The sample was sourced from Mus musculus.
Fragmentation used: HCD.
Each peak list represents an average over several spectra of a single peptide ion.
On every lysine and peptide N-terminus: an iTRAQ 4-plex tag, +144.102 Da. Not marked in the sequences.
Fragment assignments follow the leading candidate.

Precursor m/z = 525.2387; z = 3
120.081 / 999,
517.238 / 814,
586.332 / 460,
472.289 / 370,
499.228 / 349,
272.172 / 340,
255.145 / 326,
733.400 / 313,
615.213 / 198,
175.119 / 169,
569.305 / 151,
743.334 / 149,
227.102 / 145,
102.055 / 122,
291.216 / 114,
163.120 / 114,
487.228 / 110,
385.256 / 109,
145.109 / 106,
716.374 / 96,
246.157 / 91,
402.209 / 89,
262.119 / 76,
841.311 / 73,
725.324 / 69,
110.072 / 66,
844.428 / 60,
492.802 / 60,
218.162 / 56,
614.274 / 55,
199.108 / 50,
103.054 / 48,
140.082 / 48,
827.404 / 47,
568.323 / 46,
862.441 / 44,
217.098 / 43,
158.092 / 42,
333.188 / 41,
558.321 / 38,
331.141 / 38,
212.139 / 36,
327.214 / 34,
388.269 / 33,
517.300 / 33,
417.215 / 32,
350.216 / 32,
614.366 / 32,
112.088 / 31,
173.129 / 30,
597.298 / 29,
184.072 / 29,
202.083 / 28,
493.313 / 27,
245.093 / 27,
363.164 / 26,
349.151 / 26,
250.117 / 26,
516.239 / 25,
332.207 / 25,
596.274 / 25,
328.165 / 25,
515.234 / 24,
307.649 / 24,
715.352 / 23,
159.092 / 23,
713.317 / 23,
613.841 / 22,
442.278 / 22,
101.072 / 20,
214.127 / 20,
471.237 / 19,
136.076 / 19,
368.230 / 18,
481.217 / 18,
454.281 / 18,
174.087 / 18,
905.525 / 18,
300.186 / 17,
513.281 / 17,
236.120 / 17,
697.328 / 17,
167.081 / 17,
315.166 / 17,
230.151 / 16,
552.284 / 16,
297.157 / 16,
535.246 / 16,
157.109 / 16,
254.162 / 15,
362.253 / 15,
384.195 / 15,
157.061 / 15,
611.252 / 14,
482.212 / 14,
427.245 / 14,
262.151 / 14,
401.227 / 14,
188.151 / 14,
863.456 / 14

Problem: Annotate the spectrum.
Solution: 175.119 = y1 +R; 272.172 = y2 +P; 385.256 = y3 +L; 472.289 = y4 +S; 586.332 = y5 +N; 733.400 = y6 +F; 862.441 = y7 +E; 246.157 = b1 +T; 333.188 = b2 +S; 615.213 = b4 +S[+79.9663]D; 841.311 = b6 +PE; 157.109 = y1-H2O; 158.092 = y1-NH3; 254.162 = y2-H2O; 255.145 = y2-NH3; 368.230 = y3-NH3; 454.281 = y4-H2O; 568.323 = y5-H2O; 569.305 = y5-NH3; 716.374 = y6-NH3; 844.428 = y7-H2O; 402.209 = b3-H3PO4; 517.238 = b4-H3PO4; 743.334 = b6-H3PO4; 218.162 = a1; 174.087 = internal-NS-CO; 184.072 = internal-NS-H2O; 199.108 = internal-PE-CO; 202.083 = internal-NS; 227.102 = internal-PE; 262.119 = internal-FN; 297.157 = internal-NSL-H2O; 315.166 = internal-NSL; 331.141 = internal-FNS-H2O; 349.151 = internal-FNS; 102.055 = imm. E; 112.088 = imm. R-NH3; 120.081 = imm. F; 145.109 = tag ion; 863.456 = y7 isotope

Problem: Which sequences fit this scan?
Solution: TSS[+79.9663]DPEFNSLPR (very strong)

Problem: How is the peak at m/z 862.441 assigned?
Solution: m/z 862.441 is due to y7, that is, the last 7 residues (EFNSLPR), charge 1+.

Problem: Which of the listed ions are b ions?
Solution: b1, b2, b4 and b6.

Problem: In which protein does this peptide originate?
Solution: PML-RARA-regulated adapter molecule 1 (Pram1, Q6BCL1), residues 366 to 377.